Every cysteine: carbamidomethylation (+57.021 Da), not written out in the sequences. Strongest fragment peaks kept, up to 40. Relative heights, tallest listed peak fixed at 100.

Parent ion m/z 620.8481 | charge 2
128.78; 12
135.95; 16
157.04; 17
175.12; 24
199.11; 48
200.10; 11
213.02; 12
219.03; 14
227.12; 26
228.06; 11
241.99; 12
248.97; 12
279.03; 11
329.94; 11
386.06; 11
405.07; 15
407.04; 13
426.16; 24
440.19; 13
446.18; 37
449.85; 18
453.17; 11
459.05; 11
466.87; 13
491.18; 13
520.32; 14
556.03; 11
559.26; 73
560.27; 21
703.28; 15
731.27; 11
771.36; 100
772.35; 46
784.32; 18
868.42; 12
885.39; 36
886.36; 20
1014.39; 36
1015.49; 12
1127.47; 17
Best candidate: LLENPDLGTLR (0.99)
Modifications: none | Formula: C54H93N15O18 | Mass error: -0.5 ppm | Explained intensity: 64% | Order not shown by the fragments: P5-D6, G8-L10
Fragment annotation:
175.12: y1
446.18: y4
559.26: y5
771.36: y7
386.06: y7++
885.39: y8
1014.39: y9
1127.47: y10
227.12: b2
157.04: y1-H2O
868.42: y8-NH3
453.17: b4-NH3
199.11: a2
560.27: y5 isotope
772.35: y7 isotope
886.36: y8 isotope
1015.49: y9 isotope

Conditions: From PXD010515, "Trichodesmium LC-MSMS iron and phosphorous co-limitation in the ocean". Sample source (organism): Trichodesmium erythraeum IMS101. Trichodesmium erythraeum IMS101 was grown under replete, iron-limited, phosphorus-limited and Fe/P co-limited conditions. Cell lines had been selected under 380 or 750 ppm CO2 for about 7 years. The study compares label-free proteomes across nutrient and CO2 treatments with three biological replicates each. Experimental condition: strain: IMS101. Proteins were cut into peptides with trypsin. Instrument | Orbitrap Fusion. The fragment scans are low resolution (about ±0.5 m/z).